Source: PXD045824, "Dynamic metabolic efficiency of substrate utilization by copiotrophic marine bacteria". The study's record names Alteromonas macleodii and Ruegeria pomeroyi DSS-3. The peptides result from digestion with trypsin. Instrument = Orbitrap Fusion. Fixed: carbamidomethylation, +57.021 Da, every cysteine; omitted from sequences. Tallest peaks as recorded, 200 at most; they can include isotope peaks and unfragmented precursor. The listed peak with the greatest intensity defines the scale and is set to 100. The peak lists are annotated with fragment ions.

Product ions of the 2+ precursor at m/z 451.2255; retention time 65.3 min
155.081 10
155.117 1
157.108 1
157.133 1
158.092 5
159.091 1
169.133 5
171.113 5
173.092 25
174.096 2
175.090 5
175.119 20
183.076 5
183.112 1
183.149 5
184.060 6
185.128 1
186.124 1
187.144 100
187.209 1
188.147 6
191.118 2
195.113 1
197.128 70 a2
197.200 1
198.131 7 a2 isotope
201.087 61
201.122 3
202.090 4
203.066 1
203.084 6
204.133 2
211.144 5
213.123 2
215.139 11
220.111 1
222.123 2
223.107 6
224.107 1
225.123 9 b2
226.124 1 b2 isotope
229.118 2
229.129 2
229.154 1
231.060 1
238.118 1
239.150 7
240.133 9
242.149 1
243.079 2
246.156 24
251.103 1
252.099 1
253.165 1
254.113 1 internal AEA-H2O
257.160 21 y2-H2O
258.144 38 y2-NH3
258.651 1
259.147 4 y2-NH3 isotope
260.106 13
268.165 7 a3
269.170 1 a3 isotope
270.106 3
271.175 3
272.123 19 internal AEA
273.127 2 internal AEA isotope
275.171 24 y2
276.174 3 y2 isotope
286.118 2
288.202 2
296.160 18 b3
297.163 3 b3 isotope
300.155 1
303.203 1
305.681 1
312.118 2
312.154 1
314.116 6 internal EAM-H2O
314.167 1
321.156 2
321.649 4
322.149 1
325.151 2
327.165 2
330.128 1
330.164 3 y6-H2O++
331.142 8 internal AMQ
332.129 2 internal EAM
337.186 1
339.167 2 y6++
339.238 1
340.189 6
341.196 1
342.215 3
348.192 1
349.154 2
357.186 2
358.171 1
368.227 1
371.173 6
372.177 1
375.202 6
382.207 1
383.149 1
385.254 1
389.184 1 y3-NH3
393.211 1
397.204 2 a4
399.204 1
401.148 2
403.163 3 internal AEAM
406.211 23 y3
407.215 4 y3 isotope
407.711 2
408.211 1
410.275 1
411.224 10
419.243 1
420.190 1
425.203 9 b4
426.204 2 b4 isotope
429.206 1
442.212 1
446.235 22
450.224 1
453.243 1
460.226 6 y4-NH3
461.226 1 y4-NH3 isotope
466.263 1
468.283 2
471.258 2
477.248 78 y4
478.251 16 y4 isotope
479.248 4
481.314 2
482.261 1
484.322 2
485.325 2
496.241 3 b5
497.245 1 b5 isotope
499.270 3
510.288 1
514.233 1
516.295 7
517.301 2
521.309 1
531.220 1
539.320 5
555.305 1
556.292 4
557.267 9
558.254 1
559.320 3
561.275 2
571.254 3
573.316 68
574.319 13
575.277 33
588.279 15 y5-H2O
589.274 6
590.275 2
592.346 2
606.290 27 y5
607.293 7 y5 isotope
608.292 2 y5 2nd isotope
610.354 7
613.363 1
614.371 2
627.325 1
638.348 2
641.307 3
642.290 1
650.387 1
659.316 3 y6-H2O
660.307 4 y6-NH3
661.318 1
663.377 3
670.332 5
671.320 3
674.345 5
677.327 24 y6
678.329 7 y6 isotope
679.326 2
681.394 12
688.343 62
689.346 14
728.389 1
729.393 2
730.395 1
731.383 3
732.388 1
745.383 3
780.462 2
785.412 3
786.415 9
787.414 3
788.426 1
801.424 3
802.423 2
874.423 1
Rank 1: (-17.03)-QIAEAMQK, probability 99%
Modifications: cyclisation to pyroglutamate on the N-terminus; Molecular formula: C38H64N10O13S; Calculated monoisotopic mass: 900.4375 Da; Precursor mass error: -1.2 ppm; Source protein: Chaperonin GroEL (groEL, Q5LV15); Taxon: Ruegeria pomeroyi; Neutral mass: 900.436 Da
Further peaks fit a co-eluting peptide: VAAVWEAR/2 at m/z 451.25, with b2 (171.11), y1 (175.12), b3 (242.15), y2 (246.16), y4 (561.28), y6 (731.38), y7 (802.42)